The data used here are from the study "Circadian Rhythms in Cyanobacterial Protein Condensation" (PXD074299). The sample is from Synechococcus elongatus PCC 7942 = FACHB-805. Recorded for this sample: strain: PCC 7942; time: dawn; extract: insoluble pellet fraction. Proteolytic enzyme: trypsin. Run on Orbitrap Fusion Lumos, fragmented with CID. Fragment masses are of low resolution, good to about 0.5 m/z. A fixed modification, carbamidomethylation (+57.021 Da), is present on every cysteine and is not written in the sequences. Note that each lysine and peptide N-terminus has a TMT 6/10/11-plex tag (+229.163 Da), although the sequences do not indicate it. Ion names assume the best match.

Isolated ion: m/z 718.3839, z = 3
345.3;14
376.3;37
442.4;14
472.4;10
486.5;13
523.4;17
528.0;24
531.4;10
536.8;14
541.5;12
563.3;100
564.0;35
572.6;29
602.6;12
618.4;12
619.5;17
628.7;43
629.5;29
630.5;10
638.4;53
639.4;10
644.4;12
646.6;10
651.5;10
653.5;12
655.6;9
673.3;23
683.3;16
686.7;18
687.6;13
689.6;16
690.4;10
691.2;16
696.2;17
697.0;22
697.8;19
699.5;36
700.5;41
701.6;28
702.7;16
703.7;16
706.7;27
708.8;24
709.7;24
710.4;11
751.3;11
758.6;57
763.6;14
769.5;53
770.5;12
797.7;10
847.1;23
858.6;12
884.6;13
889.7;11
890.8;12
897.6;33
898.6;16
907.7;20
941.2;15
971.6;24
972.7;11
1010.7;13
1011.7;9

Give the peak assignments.
mz,ion
376.3,y(1)
486.5,b(8)^2+
523.4,y(2)
572.6,b(10)^2+
628.7,b(11)^2+
638.4,y(3)
639.4,y(3) isotope
758.6,b(13)^2+
769.5,y(4)
770.5,y(4) isotope
858.6,b(7)
889.7,b(15)^2+
897.6,y(5)
898.6,y(5) isotope
971.6,b(8)
972.7,b(8) isotope
1010.7,y(6)
1011.7,y(6) isotope

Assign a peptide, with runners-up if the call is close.
VAGTDQGITALQMDM(ox)K - confident

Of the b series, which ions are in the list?
b7, b8, b10, b11, b13 and b15.

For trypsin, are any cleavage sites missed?
None present.

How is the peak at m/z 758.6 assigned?
m/z 758.6 is identified as b(13)^2+, representing the first 13 residues (VAGTDQGITALQM), charge 2+.